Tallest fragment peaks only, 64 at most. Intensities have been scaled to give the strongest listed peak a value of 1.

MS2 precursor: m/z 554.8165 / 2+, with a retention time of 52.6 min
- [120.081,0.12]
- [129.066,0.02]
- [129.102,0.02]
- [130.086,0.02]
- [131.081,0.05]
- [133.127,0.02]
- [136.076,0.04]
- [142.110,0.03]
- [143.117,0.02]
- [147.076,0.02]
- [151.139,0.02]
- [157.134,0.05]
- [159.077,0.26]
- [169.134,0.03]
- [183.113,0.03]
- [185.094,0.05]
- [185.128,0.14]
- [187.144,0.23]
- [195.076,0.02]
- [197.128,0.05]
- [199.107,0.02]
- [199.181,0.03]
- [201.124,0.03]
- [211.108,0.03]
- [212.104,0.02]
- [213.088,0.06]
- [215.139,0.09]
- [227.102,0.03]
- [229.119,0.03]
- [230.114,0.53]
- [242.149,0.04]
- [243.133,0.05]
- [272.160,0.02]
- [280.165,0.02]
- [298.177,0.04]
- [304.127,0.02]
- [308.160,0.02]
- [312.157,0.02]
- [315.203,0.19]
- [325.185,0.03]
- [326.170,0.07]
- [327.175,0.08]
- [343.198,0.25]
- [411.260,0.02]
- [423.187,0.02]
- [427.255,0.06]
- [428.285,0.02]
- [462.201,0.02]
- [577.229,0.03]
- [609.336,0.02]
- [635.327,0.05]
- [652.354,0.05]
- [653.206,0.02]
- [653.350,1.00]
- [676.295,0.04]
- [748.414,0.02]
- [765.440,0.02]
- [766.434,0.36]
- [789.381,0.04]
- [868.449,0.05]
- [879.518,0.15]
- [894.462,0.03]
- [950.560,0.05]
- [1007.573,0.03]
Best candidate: TGAIIPELER(+10) - 99%
Molecular formula: C42[13C]6H83N9[15N]4O16 | Share of listed intensity explained: 68% | Bond coverage: 7 of 9 | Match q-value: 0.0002 | Observed mass: 1107.618 Da
Labelled peaks:
- y5, 653.35
- b3, 230.11
- y6, 766.43
- b2, 159.08
- b4, 343.20
- a4, 315.20
- y7, 879.52
- y1, 185.13
- int(EL-CO), 215.14
- y5^2, 327.18
- y3, 427.26
- y8, 950.56
- a2, 131.08
- int(EL), 243.13
- int(GAI), 242.15
- y9, 1007.57
- int(PE), 227.10
- b4-H2O, 325.19
- int(GA), 129.07
- int(PE-CO), 199.11
- b3-H2O, 212.10

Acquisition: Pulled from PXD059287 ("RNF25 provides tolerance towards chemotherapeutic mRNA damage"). Material from Homo sapiens was analysed. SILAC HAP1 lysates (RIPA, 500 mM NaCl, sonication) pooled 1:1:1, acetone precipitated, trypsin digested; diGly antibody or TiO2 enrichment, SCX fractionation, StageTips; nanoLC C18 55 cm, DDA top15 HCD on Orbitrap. The sample: strain: HAP1; material: cells; dose: 5 µM; time: 4 hours; extract: diGly (ubiquitin remnant) peptide enrichment. The enzyme used for digestion was trypsin. The measurements used Q Exactive Plus as the mass spectrometer and HCD for fragmentation.